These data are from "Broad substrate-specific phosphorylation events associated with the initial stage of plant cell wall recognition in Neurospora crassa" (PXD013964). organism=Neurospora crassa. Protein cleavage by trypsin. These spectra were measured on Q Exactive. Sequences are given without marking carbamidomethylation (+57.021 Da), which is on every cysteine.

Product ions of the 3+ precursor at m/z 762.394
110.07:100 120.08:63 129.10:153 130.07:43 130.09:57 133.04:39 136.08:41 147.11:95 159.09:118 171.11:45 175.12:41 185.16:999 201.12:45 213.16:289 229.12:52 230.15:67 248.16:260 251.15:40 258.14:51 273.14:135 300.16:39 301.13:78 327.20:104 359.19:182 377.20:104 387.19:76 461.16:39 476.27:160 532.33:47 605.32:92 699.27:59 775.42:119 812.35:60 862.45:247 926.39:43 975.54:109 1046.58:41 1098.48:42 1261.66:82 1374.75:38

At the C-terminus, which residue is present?
Lysine (K)

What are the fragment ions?
110.07 immonium H, 129.10 y1-H2O, 130.09 y1-NH3, 133.04 immonium C(cam), 147.11 y1, 159.09 immonium W, 171.11 int GL, 185.16 a2, 201.12 int LS, 213.16 b2, 229.12 int EV, 230.15 y2-H2O, 248.16 y2, 251.15 int HL, 258.14 int LSG, 273.14 int NW-CO, 300.16 int GLE, 301.13 int NW, 327.20 b3, 359.19 y3-H2O, 377.20 y3, 387.19 int SGLE, 461.16 int NWC, 476.27 y4, 605.32 y5, 775.42 y7, 862.45 y8, 975.54 y9, 1046.58 y10, 1261.66 y12, 1374.75 y13

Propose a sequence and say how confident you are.
LVNWCTHLNTALSGLEVETK
Estimated confidence: secure

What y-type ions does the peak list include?
y1, y2, y3, y4, y5, y7, y8, y9, y10, y12 and y13.

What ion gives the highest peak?
m/z 185.16 is due to a2, that is, the first 2 residues (LV), charge 1+, minus CO.

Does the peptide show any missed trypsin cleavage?
There are none.